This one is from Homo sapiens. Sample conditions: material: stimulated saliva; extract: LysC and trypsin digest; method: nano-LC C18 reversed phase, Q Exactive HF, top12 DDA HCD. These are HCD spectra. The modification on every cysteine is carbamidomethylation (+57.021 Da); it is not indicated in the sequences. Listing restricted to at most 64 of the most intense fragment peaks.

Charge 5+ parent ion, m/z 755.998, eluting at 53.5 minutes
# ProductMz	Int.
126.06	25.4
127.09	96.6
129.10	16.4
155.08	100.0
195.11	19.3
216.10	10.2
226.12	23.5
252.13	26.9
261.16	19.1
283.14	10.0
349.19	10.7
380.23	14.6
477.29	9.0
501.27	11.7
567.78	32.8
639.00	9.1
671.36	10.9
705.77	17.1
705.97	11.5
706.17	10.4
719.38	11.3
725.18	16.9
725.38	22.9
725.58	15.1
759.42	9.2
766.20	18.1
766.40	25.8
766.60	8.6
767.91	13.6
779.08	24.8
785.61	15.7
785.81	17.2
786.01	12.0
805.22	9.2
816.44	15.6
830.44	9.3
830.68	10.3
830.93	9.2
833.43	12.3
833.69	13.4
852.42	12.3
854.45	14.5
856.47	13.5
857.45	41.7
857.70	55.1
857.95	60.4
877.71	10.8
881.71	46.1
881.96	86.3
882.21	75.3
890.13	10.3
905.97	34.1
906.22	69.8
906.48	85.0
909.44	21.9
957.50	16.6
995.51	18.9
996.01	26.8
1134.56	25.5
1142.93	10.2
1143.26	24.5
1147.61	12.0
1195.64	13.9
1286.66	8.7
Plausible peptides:
1. GPPPPPGKPQGPPPQGGNKPQGPPPPGKPQGPPPQGDNK with an M+1 precursor | 0.85
Elemental formula: C169H260N50O49; Theoretical neutral mass: 3773.9390 Da; Share of listed intensity explained: 31%; Protein: Basic salivary proline-rich protein 2 (PRB2, P02812); Species: Homo sapiens; Observed mass: 3774.954 Da (M+1 peak); Order not shown by the fragments: G1-P2, P5-P12, P13-K19, P20-G22, P23-K28, P29-Q30, P32-D37, N38-K39
What each peak is:
mz,ion
127.09,a2
129.10,y1-H2O
155.08,b2
252.13,b3
261.16,y2
283.14,int PQG
349.19,b4
380.23,int PPGK
567.78,y11^2
852.42,y8
854.45,y17^2
890.13,y27^3
909.44,y9
995.51,y20^2
996.01,y20^2+i
1134.56,y11
1142.93,y35^3
1143.26,y35^3+i